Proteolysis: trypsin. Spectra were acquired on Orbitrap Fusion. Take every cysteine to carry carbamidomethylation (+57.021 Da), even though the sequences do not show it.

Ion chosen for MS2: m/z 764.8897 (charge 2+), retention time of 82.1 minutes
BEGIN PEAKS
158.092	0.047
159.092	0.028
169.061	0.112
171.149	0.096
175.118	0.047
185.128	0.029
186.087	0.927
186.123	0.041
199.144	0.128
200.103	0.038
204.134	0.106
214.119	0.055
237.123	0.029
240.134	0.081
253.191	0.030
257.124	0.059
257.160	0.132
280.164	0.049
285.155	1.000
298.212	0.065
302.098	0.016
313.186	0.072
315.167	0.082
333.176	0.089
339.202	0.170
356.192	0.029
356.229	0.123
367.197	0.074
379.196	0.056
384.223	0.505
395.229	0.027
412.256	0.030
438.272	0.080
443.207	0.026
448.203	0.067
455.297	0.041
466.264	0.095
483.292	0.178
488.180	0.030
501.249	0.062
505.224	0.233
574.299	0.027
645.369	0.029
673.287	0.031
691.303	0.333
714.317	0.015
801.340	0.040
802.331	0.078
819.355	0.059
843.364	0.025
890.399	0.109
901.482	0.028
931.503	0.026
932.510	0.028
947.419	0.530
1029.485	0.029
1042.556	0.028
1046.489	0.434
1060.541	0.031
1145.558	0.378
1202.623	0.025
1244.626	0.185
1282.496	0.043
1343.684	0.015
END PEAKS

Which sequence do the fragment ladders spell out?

The neutral mass calculated from the precursor m/z 764.8897 and charge 2+ is 1527.765 Da.

y series | from C-terminus | start H2O + H+ (19.018):
y2 204.134: +185.116 = maybe G + K; order not shown
y3 333.176: +129.042 = E
y4 448.203: +115.027 = D
y5 505.224: +57.021 = G
y6 691.303: +186.079 = W
y7 819.355: +128.052 = Q
y8 890.399: +71.044 = A
y9 947.419: +57.020 = G
y10 1046.489: +99.070 = V
y11 1145.558: +99.069 = V
y12 1244.626: +99.068 = V
y13 1343.684: +99.058 = V
What remains between the final y ion and the whole peptide (MH+)? 185.09 = maybe A + N, or G + Q; order not shown

The b series goes from the N-terminus, and its starting value is a proton (1.007):
b2 186.087: +185.080 = maybe A + N, or G + Q; order not shown
b3 285.155: +99.068 = V
b4 384.223: +99.068 = V
b5 483.292: +99.069 = V

Together the steps give <gap 185.080>VVVVGAQWGDE<gap 185.116>, with each open stretch written as its mass.

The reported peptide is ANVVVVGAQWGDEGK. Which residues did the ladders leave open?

AN weighs 185.080, for the gap of 185.080.
GK weighs 185.116, for the gap of 185.116.
Total: 1527.768 Da calculated, 1527.765 Da from the precursor.

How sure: confident, 99%
Fragment annotation:
| m/z | ion |
|---|---|
| 285.155 | b(3) |
| 186.087 | b(2) |
| 947.419 | y(9) |
| 384.223 | b(4) |
| 1046.489 | y(10) |
| 1145.558 | y(11) |
| 691.303 | y(6) |
| 505.224 | y(5) |
| 1244.626 | y(12) |
| 483.292 | b(5) |
| 257.160 | a(3) |
| 199.144 | internal-VV |
| 356.229 | a(4) |
| 169.061 | b(2)-NH3 |
| 890.399 | y(8) |
| 204.134 | y(2) |
| 171.149 | internal-VV-CO |
| 466.264 | b(5)-NH3 |
| 333.176 | y(3) |
| 315.167 | y(3)-H2O |
| 802.331 | y(7)-NH3 |
| 367.197 | b(4)-NH3 |
| 313.186 | internal-NVV |
| 448.203 | y(4) |
| 298.212 | internal-VVV |
| 257.124 | internal-GAQ |
| 819.355 | y(7) |
| 214.119 | internal-NV |
| 158.092 | a(2) |
| 186.123 | y(2)-H2O |
| 455.297 | a(5) |
| 200.103 | internal-AQ |
| 673.287 | y(6)-H2O |
| 412.256 | internal-NVVV |
| 488.180 | internal-WGDE |
| 356.192 | internal-VGAQ |
| 159.092 | immonium W |
| 302.098 | internal-GDE |
| 1343.684 | y(13) |